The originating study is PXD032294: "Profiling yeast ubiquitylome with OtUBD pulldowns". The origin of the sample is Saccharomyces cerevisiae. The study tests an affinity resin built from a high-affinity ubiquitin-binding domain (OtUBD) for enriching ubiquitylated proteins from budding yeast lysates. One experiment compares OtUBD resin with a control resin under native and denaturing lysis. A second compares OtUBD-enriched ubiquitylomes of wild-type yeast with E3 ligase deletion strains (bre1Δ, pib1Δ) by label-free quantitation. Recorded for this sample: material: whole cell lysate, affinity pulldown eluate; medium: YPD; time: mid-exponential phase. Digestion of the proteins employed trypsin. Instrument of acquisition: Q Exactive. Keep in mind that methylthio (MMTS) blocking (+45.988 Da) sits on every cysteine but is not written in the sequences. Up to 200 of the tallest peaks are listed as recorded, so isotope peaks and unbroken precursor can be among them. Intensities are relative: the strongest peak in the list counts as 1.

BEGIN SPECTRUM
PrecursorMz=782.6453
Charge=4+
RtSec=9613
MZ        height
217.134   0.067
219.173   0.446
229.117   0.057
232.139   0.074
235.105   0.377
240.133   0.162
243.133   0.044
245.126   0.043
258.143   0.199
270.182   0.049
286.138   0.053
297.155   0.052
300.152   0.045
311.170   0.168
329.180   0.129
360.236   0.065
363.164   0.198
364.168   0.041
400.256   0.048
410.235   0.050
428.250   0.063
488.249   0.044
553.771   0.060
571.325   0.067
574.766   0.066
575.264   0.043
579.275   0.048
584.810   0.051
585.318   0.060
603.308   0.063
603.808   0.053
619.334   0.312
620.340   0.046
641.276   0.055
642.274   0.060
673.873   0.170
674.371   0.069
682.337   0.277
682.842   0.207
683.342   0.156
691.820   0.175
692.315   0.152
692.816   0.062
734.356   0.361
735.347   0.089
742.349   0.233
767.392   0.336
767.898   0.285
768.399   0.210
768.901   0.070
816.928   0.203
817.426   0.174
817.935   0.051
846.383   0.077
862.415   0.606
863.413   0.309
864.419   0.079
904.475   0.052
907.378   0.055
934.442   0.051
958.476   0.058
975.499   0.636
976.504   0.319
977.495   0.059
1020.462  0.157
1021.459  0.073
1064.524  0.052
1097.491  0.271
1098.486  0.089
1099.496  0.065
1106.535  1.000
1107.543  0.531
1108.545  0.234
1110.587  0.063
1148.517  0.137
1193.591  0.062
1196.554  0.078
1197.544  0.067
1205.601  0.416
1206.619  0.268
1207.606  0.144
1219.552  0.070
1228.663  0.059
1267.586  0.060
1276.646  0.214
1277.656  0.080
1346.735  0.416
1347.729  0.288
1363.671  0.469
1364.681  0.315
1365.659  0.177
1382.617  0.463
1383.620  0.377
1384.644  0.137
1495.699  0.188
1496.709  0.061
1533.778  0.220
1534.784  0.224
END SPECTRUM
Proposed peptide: YAQIEHPEEVADLVGISAVMIQDMQGKR, high
Mods: none | Chemical formula: C135H219N37O44S2 | Error: +1.4 ppm | Intensity explained: 76% | Backbone bonds with an ion: 18 of 27 | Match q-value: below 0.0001 | Order not fixed by the main ion series: Y1-A2, I4-H6, P7-E9, G15-I16, M24-Q25, G26-R28
Assigned peaks:
360.236: y3
619.334: y5
734.356: y6
862.415: y7
975.499: y8
488.249: y8++
1106.535: y9
553.771: y9++
1205.601: y10
603.308: y10++
1276.646: y11
1363.671: y12
682.337: y12++
1533.778: y14
767.392: y14++
816.928: y15++
1193.591: y22++
235.105: b2
363.164: b3
742.349: b6
1097.491: b9
1196.554: b10
1267.586: b11
1382.617: b12
691.820: b12++
1495.699: b13
1384.644: b25++
958.476: y8-NH3
229.117: int EV
240.133: int GIS-H2O
243.133: int IE
258.143: int GIS
270.182: int LVG
286.138: int VAD
300.152: int EVA
329.180: int GISA
641.276: int PEEVAD
364.168: b3 isotope
603.808: y10++ isotope
620.340: y5 isotope
682.842: y12++ isotope
683.342: y12++ 2nd isotope
692.315: b12++ isotope
692.816: b12++ 2nd isotope
767.898: y14++ isotope
768.399: y14++ 2nd isotope
768.901: y14++ 3rd isotope
817.426: y15++ isotope
817.935: y15++ 2nd isotope
863.413: y7 isotope
864.419: y7 2nd isotope
976.504: y8 isotope
1098.486: b9 isotope
1099.496: b9 2nd isotope
1107.543: y9 isotope
1108.545: y9 2nd isotope
1277.656: y11 isotope
1364.681: y12 isotope
1383.620: b12 isotope
1496.709: b13 isotope
1534.784: y14 isotope